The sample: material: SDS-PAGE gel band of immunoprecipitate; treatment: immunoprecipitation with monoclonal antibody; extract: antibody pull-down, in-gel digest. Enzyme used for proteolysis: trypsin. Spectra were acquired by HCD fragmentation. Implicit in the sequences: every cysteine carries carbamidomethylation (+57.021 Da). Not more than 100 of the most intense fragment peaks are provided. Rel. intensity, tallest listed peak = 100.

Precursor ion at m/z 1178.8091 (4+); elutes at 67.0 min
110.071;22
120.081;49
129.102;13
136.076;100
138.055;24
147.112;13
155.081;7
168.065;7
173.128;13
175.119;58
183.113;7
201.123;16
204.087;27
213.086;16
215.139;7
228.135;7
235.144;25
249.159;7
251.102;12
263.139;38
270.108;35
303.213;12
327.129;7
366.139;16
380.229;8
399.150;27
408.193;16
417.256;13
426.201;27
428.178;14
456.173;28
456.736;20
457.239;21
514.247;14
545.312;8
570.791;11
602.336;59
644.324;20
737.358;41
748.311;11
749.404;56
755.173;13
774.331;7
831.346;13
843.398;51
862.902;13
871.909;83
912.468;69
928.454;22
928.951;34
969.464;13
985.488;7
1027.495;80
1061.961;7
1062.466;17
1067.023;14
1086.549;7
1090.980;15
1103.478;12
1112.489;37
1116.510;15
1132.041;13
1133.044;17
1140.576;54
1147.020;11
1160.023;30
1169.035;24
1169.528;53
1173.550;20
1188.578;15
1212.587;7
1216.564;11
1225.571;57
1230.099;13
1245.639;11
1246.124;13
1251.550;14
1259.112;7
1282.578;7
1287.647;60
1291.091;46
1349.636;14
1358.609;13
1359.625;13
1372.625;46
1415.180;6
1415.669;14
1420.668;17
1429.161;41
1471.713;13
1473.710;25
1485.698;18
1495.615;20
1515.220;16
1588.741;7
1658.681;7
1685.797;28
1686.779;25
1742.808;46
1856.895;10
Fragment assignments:
y(1) +R	175.12
y(2) +K	303.21
y(3) +N	417.26
y(4) +Q	545.31
y(5) +G	602.34
y(6) +F	749.40
y(7) +Y	912.47
y(7)^2	456.74
y(8) +D	1027.50
y(8)^2	514.25
y(9) +L	1140.58
y(9)^2	570.79
y(10) +F	1287.65
y(10)^2	644.32
y(12) +GE	1473.71
y(12)^2	737.36
y(13) +D	1588.74
y(14) +P	1685.80
y(14)^2	843.40
y(15) +G	1742.81
y(15)^2	871.91
y(16)^2 +I	928.45
y(19)^2 +MYL	1132.04
y(20)^2 +I	1188.58
b(2) +VY	263.14
b(3) +Y	426.20
b(11)	1251.55
b(13) +ED	1495.62
b(13)^2	748.31
b(14) +Y	1658.68
b(18)^2	1061.96
b(19)^2 +T	1112.49
b(20)^2 +I	1169.04
b(21)^2 +I	1225.57
b(22)^2 +M	1291.09
b(23)^2 +Y	1372.63
b(24)^2 +L	1429.16
b(25)^2 +I	1485.70
y(15)-18^2	862.90
b(3)-18	408.19
b(19)-18^2	1103.48
b(20)-18^2	1160.02
b(21)-18^2	1216.56
b(22)-17^2	1282.58
a(2)	235.14
internal PG	155.08
internal PD	213.09
internal TI	215.14
internal YS	251.10
internal GPD	270.11
internal GPDG	327.13
internal PGPK	380.23
internal PDGE	399.15
immonium H	110.07
immonium F	120.08
immonium Y	136.08
y(7)^2 13C	457.24
y(16)^2 13C	928.95
b(18)^2 13C	1062.47
b(20)^2 13C	1169.53
Best candidate: VYYSPGPKDEDEDYIVDHTIIMYLIGPDGEFLDYFGQNKR [high]
Modifications: none; Molecular formula: C216H311N49O68S; Monoisotopic mass: 4711.2105 Da; Precursor mass error: -0.7 ppm; Explained intensity: 77%; Protein: Protein SCO1 homolog, mitochondrial (SCO1, O75880); Location: 243-282; Neutral mass: 4711.207 Da